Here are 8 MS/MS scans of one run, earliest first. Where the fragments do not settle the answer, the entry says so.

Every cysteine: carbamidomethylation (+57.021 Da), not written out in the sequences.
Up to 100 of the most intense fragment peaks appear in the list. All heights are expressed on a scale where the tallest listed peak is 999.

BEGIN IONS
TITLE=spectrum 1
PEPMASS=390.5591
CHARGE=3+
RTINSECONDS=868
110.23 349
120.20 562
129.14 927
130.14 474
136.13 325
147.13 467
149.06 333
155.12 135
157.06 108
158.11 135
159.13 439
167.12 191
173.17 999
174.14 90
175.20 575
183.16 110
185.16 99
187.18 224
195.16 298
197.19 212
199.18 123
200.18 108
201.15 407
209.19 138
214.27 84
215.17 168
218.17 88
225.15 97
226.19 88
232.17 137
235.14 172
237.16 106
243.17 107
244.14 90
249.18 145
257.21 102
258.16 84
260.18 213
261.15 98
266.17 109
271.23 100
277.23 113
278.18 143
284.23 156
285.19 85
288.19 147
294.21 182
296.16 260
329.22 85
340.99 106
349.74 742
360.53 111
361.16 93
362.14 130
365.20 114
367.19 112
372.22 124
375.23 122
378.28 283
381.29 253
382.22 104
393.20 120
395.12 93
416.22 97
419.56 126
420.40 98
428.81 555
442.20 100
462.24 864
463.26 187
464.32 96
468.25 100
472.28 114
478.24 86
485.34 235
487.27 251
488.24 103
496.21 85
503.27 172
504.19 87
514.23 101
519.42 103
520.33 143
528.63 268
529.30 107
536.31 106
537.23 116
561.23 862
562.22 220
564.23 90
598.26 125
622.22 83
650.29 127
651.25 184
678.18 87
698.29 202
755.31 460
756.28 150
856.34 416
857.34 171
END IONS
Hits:
* LSLTGHVSTVR	99%
PTMs: none
Cleavages seen: 8 of 10
Identified fragments: 110.23 [immonium H]; 173.17 [a_2+]; 175.20 [y_1+]; 201.15 [b_2+]; 296.16 [b_3-H2O+ or b_6-H2O++]; 349.74 [y_6++]; 375.23 [y_3+]; 378.28 [y_7++]; 428.81 [y_8++]; 462.24 [y_4+]; 463.26 [y_4+ isotope]; 472.28 [b_5+]; 485.34 [y_9++]; 561.23 [y_5+]; 562.22 [y_5+ isotope]; 698.29 [y_6+]; 755.31 [y_7+]; 756.28 [y_7+ isotope]; 856.34 [y_8+]; 857.34 [y_8+ isotope]

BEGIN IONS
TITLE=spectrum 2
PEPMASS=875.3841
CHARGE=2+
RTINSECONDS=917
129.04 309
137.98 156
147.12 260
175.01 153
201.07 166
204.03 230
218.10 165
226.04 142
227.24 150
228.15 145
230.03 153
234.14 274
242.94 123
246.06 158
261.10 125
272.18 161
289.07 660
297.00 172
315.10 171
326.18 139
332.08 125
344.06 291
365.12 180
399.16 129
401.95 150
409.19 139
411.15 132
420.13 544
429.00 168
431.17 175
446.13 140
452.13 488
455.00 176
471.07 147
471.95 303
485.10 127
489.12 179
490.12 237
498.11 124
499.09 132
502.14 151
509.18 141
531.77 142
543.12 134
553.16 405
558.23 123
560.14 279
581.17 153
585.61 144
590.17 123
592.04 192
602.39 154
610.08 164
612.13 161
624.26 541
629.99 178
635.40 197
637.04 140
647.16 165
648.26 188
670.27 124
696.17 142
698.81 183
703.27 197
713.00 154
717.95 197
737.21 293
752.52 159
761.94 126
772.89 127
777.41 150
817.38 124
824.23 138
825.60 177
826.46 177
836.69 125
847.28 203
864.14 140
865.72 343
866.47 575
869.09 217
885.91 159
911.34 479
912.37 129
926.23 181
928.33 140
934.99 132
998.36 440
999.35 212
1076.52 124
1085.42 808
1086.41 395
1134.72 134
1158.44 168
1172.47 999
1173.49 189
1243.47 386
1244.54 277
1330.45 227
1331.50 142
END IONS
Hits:
* SSNMSASSSSSLATSMSK	99%
PTMs: none
Cleavages seen: 16 of 17
Source protein: La-related protein Larp4B (Larp4B, Q9I7T7)
Identified fragments: 129.04 [y_1-H2O+]; 147.12 [y_1+]; 175.01 [b_2+]; 234.14 [y_2+]; 261.10 [a_3+]; 289.07 [b_3+]; 365.12 [y_3+]; 420.13 [b_4+]; 452.13 [y_4+]; 489.12 [b_5-H2O+]; 490.12 [b_5-NH3+]; 553.16 [y_5+]; 560.14 [b_6-H2O+]; 624.26 [y_6+]; 647.16 [b_7-H2O+]; 737.21 [y_7+]; 824.23 [y_8+]; 866.47 [p-H2O++]; 911.34 [y_9+]; 912.37 [y_9+ isotope]; 926.23 [b_10+]; 998.36 [y_10+]; 999.35 [y_10+ isotope]; 1085.42 [y_11+]; 1086.41 [y_11+ isotope]; 1172.47 [y_12+]; 1173.49 [y_12+ isotope]; 1243.47 [y_13+]; 1244.54 [y_13+ isotope]; 1330.45 [y_14+]; 1331.50 [y_14+ isotope]

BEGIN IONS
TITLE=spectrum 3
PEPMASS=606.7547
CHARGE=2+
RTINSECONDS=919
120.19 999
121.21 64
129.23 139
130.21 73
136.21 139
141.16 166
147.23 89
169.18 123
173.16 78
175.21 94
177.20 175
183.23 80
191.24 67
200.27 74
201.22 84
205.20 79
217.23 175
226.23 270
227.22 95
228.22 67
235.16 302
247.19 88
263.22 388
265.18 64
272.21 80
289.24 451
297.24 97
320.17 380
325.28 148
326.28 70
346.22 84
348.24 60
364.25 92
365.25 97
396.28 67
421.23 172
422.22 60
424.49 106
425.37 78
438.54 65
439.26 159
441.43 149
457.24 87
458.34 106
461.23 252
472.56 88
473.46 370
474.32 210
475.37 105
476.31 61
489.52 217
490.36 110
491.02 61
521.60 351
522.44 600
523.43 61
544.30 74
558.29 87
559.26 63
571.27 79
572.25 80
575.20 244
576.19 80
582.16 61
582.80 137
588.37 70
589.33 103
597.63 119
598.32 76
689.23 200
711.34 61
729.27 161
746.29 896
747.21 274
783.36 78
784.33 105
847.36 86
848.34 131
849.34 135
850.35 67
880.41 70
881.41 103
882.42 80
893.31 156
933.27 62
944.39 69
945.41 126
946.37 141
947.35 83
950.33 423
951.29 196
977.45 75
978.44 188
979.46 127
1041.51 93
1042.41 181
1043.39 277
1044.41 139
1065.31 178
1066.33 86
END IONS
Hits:
* FDGFGNNGDNR	99%
PTMs: none
Cleavages seen: 9 of 10
Source protein: Eukaryotic initiation factor 4B (eIF4B, Q7PLL3)
Identified fragments: 175.21 [y_1+]; 235.16 [a_2+]; 263.22 [b_2+]; 272.21 [y_2-NH3+]; 289.24 [y_2+]; 320.17 [b_3+]; 439.26 [a_4+]; 461.23 [y_4+]; 575.20 [y_5+]; 576.19 [y_5+ isotope]; 597.63 [p-H2O++]; 689.23 [y_6+]; 729.27 [y_7-NH3+]; 746.29 [y_7+]; 747.21 [y_7+ isotope]; 893.31 [y_8+]; 933.27 [y_9-NH3+]; 950.33 [y_9+]; 951.29 [y_9+ isotope]; 1065.31 [y_10+]; 1066.33 [y_10+ isotope]

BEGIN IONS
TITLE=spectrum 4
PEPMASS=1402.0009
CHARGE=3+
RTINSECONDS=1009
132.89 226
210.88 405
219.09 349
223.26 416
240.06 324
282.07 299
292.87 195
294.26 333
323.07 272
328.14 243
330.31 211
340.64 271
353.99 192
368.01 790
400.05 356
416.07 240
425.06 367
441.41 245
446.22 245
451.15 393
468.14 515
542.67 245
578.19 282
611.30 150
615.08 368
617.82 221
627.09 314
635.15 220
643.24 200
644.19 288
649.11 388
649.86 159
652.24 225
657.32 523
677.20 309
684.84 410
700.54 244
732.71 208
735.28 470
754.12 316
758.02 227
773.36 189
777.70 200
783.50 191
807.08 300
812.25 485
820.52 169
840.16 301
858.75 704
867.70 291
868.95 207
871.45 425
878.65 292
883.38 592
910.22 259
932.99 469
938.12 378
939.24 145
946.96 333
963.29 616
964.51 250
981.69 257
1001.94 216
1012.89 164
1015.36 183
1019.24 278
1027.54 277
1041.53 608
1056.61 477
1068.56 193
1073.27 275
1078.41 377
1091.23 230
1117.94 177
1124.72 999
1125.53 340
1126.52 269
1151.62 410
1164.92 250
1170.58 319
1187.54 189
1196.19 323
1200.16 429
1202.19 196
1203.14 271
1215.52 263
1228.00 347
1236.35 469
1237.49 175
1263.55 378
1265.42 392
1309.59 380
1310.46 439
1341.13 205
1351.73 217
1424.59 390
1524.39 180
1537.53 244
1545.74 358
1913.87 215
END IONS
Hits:
* RKDGEVEGEDAESSAQQQQQQAAPIVDGQPQQQVQSGPR	90%
PTMs: none
Cleavages seen: 13 of 38
Source protein: Y-box protein (yps, O46173)
Identified fragments: 400.05 [b_3+]; 416.07 [y_4+]; 627.09 [y_11++]; 643.24 [y_6+]; 867.70 [y_16++]; 871.45 [b_8+]; 1027.54 [y_9+]; 1124.72 [y_10+]; 1125.53 [y_10+ isotope]; 1164.92 [b_21++]; 1236.35 [b_23++]; 1309.59 [y_12+]; 1341.13 [b_25++]; 1424.59 [y_13+]; 1545.74 [y_29++]

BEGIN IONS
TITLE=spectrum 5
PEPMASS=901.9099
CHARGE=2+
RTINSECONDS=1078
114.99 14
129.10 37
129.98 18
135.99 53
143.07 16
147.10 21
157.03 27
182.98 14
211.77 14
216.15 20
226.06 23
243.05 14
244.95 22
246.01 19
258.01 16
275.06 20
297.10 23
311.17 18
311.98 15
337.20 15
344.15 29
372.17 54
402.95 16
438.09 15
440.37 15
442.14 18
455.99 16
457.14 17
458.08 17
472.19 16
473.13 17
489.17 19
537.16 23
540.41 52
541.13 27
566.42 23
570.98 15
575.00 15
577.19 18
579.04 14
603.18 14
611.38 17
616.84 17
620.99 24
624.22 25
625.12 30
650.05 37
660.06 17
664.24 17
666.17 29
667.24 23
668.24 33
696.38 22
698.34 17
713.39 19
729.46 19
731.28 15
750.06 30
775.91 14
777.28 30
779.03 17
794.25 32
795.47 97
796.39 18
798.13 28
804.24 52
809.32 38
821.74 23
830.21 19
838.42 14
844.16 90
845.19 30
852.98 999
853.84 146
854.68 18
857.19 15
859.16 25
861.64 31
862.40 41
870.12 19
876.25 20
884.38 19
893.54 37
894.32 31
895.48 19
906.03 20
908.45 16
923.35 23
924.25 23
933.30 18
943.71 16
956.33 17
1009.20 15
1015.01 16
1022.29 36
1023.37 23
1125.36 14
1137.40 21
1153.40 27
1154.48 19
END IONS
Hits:
* AAYSQEMVEKEMCVK	90%
PTMs: only the fixed ones
Cleavages seen: 7 of 14
Source protein: FACT complex subunit Ssrp1 (Ssrp, Q05344)
Identified fragments: 129.10 [y_1-H2O+]; 135.99 [immonium Y]; 147.10 [y_1+]; 537.16 [y_4+]; 650.05 [b_6+]; 666.17 [y_5+]; 777.28 [y_6-NH3+]; 794.25 [y_6+]; 923.35 [y_7+]; 1022.29 [y_8+]; 1023.37 [y_8+ isotope]; 1137.40 [b_10+]; 1153.40 [y_9+]; 1154.48 [y_9+ isotope]

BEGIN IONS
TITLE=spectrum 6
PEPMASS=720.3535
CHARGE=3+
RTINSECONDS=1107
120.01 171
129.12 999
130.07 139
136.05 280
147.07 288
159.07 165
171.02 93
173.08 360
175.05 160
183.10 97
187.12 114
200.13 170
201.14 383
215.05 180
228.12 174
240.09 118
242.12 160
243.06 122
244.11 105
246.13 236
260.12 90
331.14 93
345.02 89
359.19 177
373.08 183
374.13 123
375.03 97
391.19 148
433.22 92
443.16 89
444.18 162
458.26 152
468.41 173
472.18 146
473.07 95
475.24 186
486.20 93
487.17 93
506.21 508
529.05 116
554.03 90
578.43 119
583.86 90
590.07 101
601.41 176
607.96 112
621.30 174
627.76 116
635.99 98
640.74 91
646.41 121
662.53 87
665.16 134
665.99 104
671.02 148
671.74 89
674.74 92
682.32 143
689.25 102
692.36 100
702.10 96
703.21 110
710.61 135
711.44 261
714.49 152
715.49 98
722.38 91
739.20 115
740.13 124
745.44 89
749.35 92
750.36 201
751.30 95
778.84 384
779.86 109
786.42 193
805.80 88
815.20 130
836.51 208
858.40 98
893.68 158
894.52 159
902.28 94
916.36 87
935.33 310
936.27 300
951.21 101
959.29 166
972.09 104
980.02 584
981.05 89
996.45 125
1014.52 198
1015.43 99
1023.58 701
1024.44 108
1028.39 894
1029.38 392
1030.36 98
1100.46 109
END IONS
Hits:
* ISGDDDGGLDNANEGKEIIVK	99%
PTMs: none
Cleavages seen: 12 of 20
Source protein: Insulator binding factor 1, isoform A (Ibf1, Q9VHG5)
Identified fragments: 129.12 [y_1-H2O+]; 147.07 [y_1+]; 173.08 [a_2+]; 183.10 [b_2-H2O+]; 201.14 [b_2+]; 228.12 [y_2-H2O+]; 240.09 [b_3-H2O+]; 246.13 [y_2+]; 359.19 [y_3+]; 373.08 [b_4+]; 601.41 [y_5+]; 607.96 [y_11++]; 689.25 [a_8+]; 711.44 [y_6-H2O+]; 750.36 [y_14++]; 778.84 [y_15++]; 786.42 [y_7+]; 836.51 [y_16++]; 980.02 [y_19++]; 1023.58 [y_20++]

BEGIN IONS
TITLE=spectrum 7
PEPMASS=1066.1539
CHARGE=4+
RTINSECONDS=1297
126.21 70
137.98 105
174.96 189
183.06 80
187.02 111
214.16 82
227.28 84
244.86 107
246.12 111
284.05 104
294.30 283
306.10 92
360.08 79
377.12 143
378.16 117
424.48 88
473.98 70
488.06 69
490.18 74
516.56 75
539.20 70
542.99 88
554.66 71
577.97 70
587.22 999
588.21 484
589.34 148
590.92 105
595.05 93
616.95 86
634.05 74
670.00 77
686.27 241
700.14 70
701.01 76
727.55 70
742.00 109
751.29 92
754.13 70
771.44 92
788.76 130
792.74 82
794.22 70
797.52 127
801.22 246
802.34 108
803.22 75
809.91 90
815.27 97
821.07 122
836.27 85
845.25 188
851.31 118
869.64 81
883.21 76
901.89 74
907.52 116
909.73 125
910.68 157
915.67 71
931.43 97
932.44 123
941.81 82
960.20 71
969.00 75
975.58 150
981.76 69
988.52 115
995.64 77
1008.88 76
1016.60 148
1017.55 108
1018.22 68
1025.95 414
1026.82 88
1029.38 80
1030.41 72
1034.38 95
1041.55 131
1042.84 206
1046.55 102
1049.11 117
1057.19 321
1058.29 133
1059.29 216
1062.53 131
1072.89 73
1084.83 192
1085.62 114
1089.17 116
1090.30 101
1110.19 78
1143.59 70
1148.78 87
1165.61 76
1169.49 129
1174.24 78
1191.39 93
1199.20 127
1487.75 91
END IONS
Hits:
* HEQSYAEEDSTM[Oxidation]NYNDHDDDADEMNDDEEDVPLAMR	65%
* HEQSYAEEDSTMNYNDHDDDADEM[Oxidation]NDDEEDVPLAMR	25%
Source protein: DNA topoisomerase 1 (Top1, P30189)
Identified fragments, taking the likeliest candidate: 174.96 [y_1+]; 294.30 [y_5++]; 306.10 [y_2+]; 360.08 [y_3-NH3+]; 377.12 [y_3+]; 490.18 [y_4+]; 587.22 [y_5+]; 588.21 [y_5+ isotope]; 686.27 [y_6+]; 801.22 [y_7+]; 802.34 [y_7+ isotope]; 845.25 [b_7+]; 851.31 [b_14++]; 995.64 [y_25+++]; 1034.38 [b_17++]; 1059.29 [y_9+]

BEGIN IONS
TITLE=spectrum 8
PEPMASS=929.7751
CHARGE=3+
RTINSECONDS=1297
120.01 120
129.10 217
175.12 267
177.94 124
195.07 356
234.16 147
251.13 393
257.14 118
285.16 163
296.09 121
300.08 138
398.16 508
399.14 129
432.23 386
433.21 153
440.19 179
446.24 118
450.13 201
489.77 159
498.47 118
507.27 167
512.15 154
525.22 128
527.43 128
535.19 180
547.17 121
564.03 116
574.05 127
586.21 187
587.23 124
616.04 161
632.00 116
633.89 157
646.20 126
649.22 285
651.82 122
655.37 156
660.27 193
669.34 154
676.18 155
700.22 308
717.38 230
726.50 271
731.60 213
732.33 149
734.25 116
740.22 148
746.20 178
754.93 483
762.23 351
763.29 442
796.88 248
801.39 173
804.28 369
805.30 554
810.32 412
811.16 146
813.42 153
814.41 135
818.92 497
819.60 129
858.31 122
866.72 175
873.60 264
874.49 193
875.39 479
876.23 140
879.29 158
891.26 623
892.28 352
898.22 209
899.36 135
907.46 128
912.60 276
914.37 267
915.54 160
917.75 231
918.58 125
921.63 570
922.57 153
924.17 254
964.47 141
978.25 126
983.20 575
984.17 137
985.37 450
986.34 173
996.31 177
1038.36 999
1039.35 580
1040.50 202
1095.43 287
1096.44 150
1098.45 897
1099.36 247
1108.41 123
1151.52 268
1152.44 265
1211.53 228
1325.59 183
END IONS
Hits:
* GHTDYVHSVVGNANGQIFSGAEDGTVR	99%
PTMs: none
Cleavages seen: 18 of 26
Source protein: THO complex subunit 6 (thoc6, Q9VTV1)
Identified fragments: 120.01 [immonium F]; 175.12 [y_1+]; 195.07 [b_2+]; 296.09 [b_3+]; 432.23 [y_4+]; 433.21 [y_4+ isotope]; 446.24 [y_9++]; 547.17 [y_5+]; 574.05 [b_5+]; 633.89 [b_12++]; 676.18 [y_6+]; 726.50 [b_14++]; 754.93 [b_15++]; 804.28 [y_8+]; 805.30 [b_24+++]; 810.32 [b_7+]; 811.16 [b_7+ isotope]; 818.92 [b_16++]; 875.39 [b_17++]; 879.29 [b_8-H2O+]; 891.26 [y_9+]; 892.28 [y_9+ isotope]; 996.31 [b_9+]; 1038.36 [y_10+]; 1039.35 [y_10+ isotope]; 1095.43 [b_10+]; 1096.44 [b_10+ isotope]; 1151.52 [y_11+]

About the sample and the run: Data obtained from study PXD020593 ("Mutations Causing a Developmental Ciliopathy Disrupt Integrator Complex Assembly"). Organisms in this study: Drosophila melanogaster and Homo sapiens. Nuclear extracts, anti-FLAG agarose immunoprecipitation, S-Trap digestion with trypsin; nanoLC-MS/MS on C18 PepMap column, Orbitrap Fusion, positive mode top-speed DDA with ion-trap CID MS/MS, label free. Sample conditions: strain: S2. Enzymatic digestion was performed using trypsin. Run on Orbitrap Fusion. Fragment masses are of low resolution, good to about 0.5 m/z.